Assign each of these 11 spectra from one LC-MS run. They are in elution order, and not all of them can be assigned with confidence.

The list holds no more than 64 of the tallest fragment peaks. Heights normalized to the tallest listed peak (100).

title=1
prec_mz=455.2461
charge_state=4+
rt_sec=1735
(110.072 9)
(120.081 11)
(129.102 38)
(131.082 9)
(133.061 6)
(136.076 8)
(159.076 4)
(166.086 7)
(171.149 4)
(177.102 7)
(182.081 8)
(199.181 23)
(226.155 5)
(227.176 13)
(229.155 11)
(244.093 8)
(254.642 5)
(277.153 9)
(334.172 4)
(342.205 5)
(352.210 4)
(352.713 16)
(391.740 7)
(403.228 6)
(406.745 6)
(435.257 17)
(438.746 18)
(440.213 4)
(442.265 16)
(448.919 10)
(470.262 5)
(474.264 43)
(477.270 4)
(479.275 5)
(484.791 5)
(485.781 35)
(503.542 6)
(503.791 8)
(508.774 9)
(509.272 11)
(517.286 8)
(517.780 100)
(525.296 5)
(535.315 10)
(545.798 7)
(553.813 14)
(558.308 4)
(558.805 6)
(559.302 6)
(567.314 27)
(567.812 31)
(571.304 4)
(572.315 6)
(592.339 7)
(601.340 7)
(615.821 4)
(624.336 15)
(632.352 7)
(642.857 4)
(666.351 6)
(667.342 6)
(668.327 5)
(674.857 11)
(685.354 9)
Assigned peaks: y6++ (403.228) | y7++ (438.746) | y8++ (474.264) | y9++ (517.780) | y10++ (567.314) | y11++ (624.336) | y12++ (674.857) | b2 (227.176) | b3 (342.205) | b4 (470.262) | b5 (571.304) | b6 (685.354) | y7-CH4SO++ (406.745) | y9-CH4SO++ (485.781) | y9-H2O++ (508.774) | y9-NH3++ (509.272) | y10-CH4SO++ (535.315) | y10-H2O++ (558.308) | y10-NH3++ (558.805) | y11-CH4SO++ (592.339) | y11-NH3++ (615.821) | y12-CH4SO++ (642.857) | y12-NH3++ (666.351) | b6-H2O (667.342) | b6-NH3 (668.327) | a2 (199.181) | a4 (442.265) | internal SA-CO (131.082) | internal SA (159.076) | internal DQ (244.093) | y10-NH3++ M+1 (559.302) | y10++ M+1 (567.812)
Top candidate: ILDQTNVSAAAQRRKM[Oxidation]
Assignment confidence: high, 99%
Alternatives: nothing close
Order taken from the database: A11-M16

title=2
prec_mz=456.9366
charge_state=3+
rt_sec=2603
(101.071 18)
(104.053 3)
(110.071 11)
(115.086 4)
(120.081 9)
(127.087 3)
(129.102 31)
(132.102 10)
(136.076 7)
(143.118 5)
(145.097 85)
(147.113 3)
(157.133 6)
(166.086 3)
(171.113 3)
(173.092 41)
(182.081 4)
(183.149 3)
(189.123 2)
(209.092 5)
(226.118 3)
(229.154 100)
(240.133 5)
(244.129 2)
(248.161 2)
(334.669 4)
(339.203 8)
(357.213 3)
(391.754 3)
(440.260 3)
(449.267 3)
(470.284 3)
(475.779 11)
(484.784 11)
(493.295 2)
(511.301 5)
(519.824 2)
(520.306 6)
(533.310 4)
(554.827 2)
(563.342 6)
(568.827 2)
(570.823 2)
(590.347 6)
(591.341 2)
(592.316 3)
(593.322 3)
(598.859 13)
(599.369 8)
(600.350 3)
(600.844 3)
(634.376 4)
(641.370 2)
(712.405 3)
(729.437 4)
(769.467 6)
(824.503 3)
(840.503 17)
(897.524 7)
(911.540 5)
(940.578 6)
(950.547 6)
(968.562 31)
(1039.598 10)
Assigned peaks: y1 (132.102) | y2 (229.154) | y3 (357.213) | y9++ (519.824) | y10++ (563.342) | y11++ (598.859) | y12++ (634.376) | b2 (173.092) | b3 (244.129) | b11++ (570.823) | y3-H2O (339.203) | y10-NH3++ (554.827) | y11-NH3++ (590.347) | b3-H2O (226.118) | a2 (145.097) | internal RNAK (470.284) | imm. Q (101.071)
Top candidate: TAASVIRNAKQPL
Assignment confidence: high, 99%
Alternatives: nothing close
Order taken from the database: V5-K10

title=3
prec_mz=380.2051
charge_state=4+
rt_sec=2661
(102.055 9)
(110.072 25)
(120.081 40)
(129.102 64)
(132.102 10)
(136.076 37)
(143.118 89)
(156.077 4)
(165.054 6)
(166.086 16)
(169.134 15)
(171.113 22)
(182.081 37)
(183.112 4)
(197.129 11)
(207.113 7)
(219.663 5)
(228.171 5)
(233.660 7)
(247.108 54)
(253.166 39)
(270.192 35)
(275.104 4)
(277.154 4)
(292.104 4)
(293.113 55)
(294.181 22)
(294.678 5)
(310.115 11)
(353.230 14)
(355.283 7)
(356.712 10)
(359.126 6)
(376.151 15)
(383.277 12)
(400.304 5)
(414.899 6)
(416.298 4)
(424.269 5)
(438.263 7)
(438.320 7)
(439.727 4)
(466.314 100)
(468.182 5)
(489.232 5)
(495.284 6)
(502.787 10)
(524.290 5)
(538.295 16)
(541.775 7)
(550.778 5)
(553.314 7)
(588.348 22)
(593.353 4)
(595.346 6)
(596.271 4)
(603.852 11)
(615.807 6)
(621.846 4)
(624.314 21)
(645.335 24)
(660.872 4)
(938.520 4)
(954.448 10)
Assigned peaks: y1 (166.086) | y2 (294.181) | y3++ (197.129) | y4 (524.290) | y8 (938.520) | y9++ (538.295) | y11++ (624.314) | b2 (171.113) | y2-NH3 (277.154) | y11-NH3++ (615.807) | a2 (143.118) | internal GDH (310.115) | imm. H (110.072) | imm. F (120.081)
Top candidate: VAVGDHASKQMVKF isolated at M+1
Assignment confidence: high, 99%
Alternatives: nothing close
Order taken from the database: V1-A2, G4-D5, A7-Q10

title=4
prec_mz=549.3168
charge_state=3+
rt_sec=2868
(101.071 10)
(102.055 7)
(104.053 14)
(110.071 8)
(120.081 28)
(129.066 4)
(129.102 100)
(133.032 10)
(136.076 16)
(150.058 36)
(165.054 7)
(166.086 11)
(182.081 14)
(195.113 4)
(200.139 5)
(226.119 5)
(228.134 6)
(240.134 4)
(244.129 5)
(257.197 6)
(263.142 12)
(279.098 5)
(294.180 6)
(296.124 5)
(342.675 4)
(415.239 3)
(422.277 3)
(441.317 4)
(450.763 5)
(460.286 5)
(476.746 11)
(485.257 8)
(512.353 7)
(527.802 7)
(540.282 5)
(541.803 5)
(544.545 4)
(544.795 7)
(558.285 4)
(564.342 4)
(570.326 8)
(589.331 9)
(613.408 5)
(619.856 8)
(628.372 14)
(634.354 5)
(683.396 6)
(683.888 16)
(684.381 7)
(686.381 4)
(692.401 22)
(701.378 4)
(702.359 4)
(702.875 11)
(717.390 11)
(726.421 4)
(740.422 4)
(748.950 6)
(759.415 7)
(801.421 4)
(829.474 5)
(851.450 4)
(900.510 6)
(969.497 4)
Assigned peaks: y1 (150.058) | y2 (263.142) | y14++ (759.415) | b2 (257.197) | b2++ (129.102) | b4 (441.317) | b5 (512.353) | b6 (613.408) | b8 (829.474) | b8++ (415.239) | b9 (900.510) | b9++ (450.763) | b11++ (564.342) | b12++ (628.372) | b13++ (692.401) | b14++ (748.950) | b7-NH3 (683.396) | b12-NH3++ (619.856) | b13-NH3++ (683.888) | b14-NH3++ (740.422) | internal KA (200.139) | internal VQ (228.134) | imm. Q (101.071) | imm. E (102.055) | imm. M (104.053)
Top candidate: KKALATSEAKVQQLM
Assignment confidence: high, 99%
Alternatives: nothing close
Order taken from the database: A3-L4, S7-E8, K10-V11

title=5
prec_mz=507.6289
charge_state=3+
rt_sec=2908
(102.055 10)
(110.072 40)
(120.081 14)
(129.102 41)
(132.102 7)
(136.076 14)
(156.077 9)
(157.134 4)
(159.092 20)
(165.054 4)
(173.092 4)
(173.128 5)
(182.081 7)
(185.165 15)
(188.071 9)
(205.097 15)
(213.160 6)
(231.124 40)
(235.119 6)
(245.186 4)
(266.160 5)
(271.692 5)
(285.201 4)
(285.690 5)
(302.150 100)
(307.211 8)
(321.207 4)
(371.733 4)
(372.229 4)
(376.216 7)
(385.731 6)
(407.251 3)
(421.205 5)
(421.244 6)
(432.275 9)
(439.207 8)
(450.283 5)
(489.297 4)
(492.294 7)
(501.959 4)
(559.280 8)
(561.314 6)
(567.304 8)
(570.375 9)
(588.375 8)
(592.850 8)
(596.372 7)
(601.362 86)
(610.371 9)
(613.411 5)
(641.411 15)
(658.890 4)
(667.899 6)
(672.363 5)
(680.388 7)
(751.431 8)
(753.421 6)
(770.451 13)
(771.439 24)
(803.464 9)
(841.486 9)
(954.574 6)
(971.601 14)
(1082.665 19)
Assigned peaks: y1 (205.097) | y2 (302.150) | y3 (439.207) | y4 (567.304) | y5 (680.388) | y6 (751.431) | y6++ (376.216) | b2 (285.201) | b5 (570.375) | b5++ (285.690) | b6 (641.411) | b6++ (321.207) | b7 (770.451) | b7++ (385.731) | b8 (841.486) | b8++ (421.244) | b9 (954.574) | b10 (1082.665) | b11++ (610.371) | b12++ (658.890) | b7-NH3 (753.421) | b11-H2O++ (601.362) | a6 (613.411) | precursor-NH3+++ (501.959) | internal TA (173.092) | internal HP (235.119) | internal KH (266.160) | internal ALKH (450.283) | imm. E (102.055) | imm. H (110.072) | imm. W (159.092)
Top candidate: KRITAAEALKHPW
Assignment confidence: high, 99%
Alternatives: nothing close
Order taken from the database: K1-R2, I3-A5

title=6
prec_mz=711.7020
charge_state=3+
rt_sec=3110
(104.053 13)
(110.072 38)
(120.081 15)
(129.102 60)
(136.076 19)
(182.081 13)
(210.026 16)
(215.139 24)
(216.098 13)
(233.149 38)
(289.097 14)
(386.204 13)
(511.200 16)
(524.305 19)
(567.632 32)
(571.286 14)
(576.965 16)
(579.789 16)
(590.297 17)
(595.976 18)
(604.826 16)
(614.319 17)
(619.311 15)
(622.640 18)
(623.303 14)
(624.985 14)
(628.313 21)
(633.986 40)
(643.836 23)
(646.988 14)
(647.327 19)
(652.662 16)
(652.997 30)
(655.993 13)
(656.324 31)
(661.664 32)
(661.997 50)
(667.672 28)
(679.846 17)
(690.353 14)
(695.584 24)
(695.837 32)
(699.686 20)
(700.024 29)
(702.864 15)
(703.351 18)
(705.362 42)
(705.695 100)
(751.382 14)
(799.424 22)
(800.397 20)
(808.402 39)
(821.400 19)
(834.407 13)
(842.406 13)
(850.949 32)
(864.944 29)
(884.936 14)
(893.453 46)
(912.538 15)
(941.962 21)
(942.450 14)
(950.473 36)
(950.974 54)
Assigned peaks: y2 (233.149) | b6 (614.319) | b11++ (579.789) | b12++ (643.836) | b15++ (751.382) | b16++ (808.402) | b17++ (864.944) | b18++ (893.453) | b19++ (950.473) | y2-H2O (215.139) | y4-H2O (386.204) | b18-NH3++ (884.936) | b19-NH3++ (941.962) | precursor-H2O+++ (705.362) | precursor-NH3+++ (705.695) | internal ASG (216.098) | imm. M (104.053) | b19++ M+1 (950.974)
Top candidate: ARTIGDRMGEAKASGNLGNTL isolated at M+1
Assignment confidence: fairly high, 90%
Alternatives: nothing close
Order taken from the database: A1-D6, R7-A11, A13-G15, T20-L21

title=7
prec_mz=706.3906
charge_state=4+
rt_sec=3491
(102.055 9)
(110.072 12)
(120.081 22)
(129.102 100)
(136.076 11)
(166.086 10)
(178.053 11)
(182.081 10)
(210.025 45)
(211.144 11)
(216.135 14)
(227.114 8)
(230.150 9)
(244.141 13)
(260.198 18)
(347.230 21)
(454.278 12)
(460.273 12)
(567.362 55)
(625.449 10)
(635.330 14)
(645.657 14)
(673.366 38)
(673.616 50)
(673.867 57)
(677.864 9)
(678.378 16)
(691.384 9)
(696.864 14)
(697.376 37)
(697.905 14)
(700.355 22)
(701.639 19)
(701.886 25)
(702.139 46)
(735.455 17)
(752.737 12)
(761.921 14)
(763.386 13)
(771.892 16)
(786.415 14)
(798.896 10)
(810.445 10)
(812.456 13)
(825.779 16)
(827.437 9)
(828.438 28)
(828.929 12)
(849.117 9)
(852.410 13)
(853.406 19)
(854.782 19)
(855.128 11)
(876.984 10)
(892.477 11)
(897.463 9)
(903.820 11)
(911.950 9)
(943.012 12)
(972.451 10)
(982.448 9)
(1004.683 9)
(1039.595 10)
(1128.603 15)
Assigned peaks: y2 (260.198) | y3 (347.230) | y6 (700.355) | y13++ (771.892) | y14++ (828.438) | y15++ (892.477) | y16++ (943.012) | b2 (244.141) | b4 (454.278) | b5 (567.362) | b7 (735.455) | b15++ (812.456) | b16++ (876.984) | b22+++ (825.779) | b23+++ (854.782) | y7-H2O (810.445) | y13-NH3++ (763.386) | b2-NH3 (227.114) | b9-H2O++ (460.273) | precursor-H2O++++ (701.639) | precursor-NH3++++ (701.886) | imm. E (102.055) | imm. H (110.072) | precursor-NH3++++ M+1 (702.139)
Top candidate: SRPLLPATTTKLSQEEQLKSHESKL isolated at M+1
Assignment confidence: high, 99%
Alternatives: nothing close
Order taken from the database: S1-R2, P3-L4, P6-A7, S13-E15, Q17-K19, S20-E22, K24-L25

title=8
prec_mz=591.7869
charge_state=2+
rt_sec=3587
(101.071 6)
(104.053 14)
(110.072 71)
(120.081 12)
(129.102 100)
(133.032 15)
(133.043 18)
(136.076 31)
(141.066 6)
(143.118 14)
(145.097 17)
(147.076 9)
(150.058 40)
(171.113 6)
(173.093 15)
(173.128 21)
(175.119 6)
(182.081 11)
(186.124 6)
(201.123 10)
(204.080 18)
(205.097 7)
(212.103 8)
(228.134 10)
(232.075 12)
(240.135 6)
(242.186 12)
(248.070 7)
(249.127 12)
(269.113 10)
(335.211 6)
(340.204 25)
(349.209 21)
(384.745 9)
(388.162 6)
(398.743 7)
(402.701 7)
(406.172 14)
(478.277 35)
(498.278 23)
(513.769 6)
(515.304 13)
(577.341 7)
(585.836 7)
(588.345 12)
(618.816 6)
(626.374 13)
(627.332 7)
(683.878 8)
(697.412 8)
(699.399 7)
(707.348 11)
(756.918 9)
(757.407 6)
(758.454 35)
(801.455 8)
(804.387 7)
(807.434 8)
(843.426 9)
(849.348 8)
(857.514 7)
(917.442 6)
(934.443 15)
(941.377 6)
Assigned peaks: y1 (150.058) | y2 (249.127) | y8 (941.377) | b2 (242.186) | b8 (934.443) | imm. M (104.053) | imm. C(cam) (133.043) | imm. Y (136.076)
Top candidate: IKAPNYSC[Carbamidomethyl]VM
Assignment confidence: low, 40%
Alternatives: nothing close

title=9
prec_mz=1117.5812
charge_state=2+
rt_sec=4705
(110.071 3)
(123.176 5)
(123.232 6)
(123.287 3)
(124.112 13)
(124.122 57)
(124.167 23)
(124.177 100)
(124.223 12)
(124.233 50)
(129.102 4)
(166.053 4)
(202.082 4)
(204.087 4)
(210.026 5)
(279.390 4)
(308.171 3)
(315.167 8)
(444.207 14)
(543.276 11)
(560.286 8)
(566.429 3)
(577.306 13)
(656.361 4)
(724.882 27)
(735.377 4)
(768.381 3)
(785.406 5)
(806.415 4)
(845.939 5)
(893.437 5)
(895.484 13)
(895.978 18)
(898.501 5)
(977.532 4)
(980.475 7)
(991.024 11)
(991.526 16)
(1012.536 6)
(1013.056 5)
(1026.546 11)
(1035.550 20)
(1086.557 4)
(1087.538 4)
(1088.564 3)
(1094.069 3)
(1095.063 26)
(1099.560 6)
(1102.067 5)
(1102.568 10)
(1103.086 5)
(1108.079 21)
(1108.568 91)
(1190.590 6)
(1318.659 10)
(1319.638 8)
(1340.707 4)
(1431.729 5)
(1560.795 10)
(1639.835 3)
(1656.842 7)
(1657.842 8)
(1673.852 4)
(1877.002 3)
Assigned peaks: y5 (577.306) | y7 (735.377) | y8 (806.415) | y9 (893.437) | y10 (980.475) | y14++ (724.882) | y16++ (845.939) | y17++ (895.484) | b2 (202.082) | b3 (315.167) | b4 (444.207) | b5 (543.276) | b6 (656.361) | b7 (785.406) | b9 (1026.546) | b12 (1340.707) | b16 (1656.842) | b19++ (991.024) | y5-NH3 (560.286) | y12-NH3 (1190.590) | y13-NH3 (1318.659) | y14-NH3 (1431.729) | y15-NH3 (1560.795) | y16-NH3 (1673.852) | b7-NH3 (768.381) | b16-NH3 (1639.835) | precursor-H2O++ (1108.079) | precursor-NH3++ (1108.568) | y17++ M+1 (895.978) | b19++ M+1 (991.526) | b16 M+1 (1657.842)
Top candidate: NSLEVIEIQARSSAGTPARAY isolated at M+1
Assignment confidence: high, 99%
Alternatives: nothing close
Order taken from the database: N1-S2, I8-Q9, A10-R11, G15-T16, P17-R19, A20-Y21

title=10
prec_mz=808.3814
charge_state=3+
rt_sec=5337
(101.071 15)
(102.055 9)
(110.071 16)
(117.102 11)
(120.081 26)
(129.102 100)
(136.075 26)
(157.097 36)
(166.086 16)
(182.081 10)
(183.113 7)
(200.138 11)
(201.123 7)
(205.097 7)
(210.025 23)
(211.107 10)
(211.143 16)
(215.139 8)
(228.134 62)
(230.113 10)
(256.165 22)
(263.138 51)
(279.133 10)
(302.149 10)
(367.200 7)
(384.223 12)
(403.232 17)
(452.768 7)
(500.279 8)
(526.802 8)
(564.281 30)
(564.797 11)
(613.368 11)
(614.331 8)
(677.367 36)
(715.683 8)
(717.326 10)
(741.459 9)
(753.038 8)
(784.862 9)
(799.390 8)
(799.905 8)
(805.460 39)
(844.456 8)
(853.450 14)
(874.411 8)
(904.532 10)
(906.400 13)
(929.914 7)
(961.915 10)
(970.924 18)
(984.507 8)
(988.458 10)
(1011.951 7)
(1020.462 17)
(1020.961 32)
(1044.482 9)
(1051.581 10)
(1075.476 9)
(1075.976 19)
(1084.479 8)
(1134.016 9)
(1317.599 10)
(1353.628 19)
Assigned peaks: y2 (279.133) | y4 (564.281) | y5 (677.367) | y6 (805.460) | y6++ (403.232) | y7 (904.532) | y7++ (452.768) | y8 (1051.581) | y10 (1317.599) | y12++ (784.862) | y14++ (906.400) | y15++ (970.924) | y16++ (1020.462) | y17++ (1084.479) | y18++ (1134.016) | b2 (157.097) | b3 (256.165) | b4 (384.223) | y2-CH4SO (215.139) | y4-CH4SO (500.279) | y5-CH4SO (613.368) | y6-CH4SO (741.459) | y15-H2O++ (961.915) | y16-CH4SO++ (988.458) | y16-NH3++ (1011.951) | y17-H2O++ (1075.476) | y17-NH3++ (1075.976) | b4-NH3 (367.200) | a2 (129.102) | internal VQ-CO (200.138) | internal VQ (228.134) | imm. Q (101.071) | imm. E (102.055) | imm. H (110.071) | imm. F (120.081) | y16++ M+1 (1020.961)
Top candidate: GVVQVENENHC[Trioxidation]DFVKLREM[Oxidation]L
Assignment confidence: fairly high, 85%
Alternatives: nothing close
Order taken from the database: G1-V2, N7-E8, N9-H10, C11-D12, R17-E18, M19-L20

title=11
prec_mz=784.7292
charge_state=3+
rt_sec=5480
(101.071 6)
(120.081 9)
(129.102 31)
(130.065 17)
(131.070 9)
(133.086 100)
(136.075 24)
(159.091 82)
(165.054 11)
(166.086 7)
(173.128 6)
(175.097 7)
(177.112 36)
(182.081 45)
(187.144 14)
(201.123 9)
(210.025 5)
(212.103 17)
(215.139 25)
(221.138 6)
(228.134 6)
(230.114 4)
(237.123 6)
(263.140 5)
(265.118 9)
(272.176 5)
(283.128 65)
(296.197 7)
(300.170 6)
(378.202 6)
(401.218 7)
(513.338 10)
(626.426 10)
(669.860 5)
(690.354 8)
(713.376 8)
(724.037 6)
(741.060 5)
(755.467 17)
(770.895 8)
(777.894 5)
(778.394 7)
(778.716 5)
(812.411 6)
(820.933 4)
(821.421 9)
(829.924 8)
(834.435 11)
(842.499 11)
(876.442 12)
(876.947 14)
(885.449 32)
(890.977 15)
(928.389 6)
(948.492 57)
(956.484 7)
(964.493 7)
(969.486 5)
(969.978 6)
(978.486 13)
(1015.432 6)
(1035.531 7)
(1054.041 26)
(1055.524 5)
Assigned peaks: y1 (182.081) | y2 (283.128) | b2 (201.123) | b5 (513.338) | b6 (626.426) | b7 (755.467) | b8 (842.499) | b13++ (713.376) | b14++ (770.895) | b15++ (821.421) | b16++ (885.449) | b17++ (978.486) | y2-H2O (265.118) | y3-H2O (378.202) | b3-H2O (296.197) | b15-H2O++ (812.411) | b16-H2O++ (876.442) | b17-H2O++ (969.486) | b17-NH3++ (969.978) | a2 (173.128) | precursor-H2O+++ (778.394) | precursor-NH3+++ (778.716) | internal LT-CO (187.144) | internal PN (212.103) | internal LT (215.139) | internal TQ (230.114) | internal WL-CO (272.176) | internal WL (300.170) | internal WLT (401.218) | imm. Q (101.071) | imm. Y (136.075) | imm. W (159.091) | b16-H2O++ M+1 (876.947)
Top candidate: ISIKAIESPNKEDDTQWLTY isolated at M+1
Assignment confidence: high, 99%
Alternatives: nothing close
Order taken from the database: I1-S2, I3-A5, P9-D13

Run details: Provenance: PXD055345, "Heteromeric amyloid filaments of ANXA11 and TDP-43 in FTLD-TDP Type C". The analysed material came from Homo sapiens. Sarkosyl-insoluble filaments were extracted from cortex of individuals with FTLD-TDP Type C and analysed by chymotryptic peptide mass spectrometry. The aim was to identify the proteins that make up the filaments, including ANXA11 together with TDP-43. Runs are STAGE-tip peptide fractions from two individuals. Conditions of this sample: material: prefrontal cortex, sarkosyl-insoluble filament extract; clinical group: FTLD-TDP type C; extract: sarkosyl-insoluble, chymotrypsin digest; fraction: 4. The protease used was chymotrypsin. Fragmentation by HCD; spectra measured on Q Exactive Plus.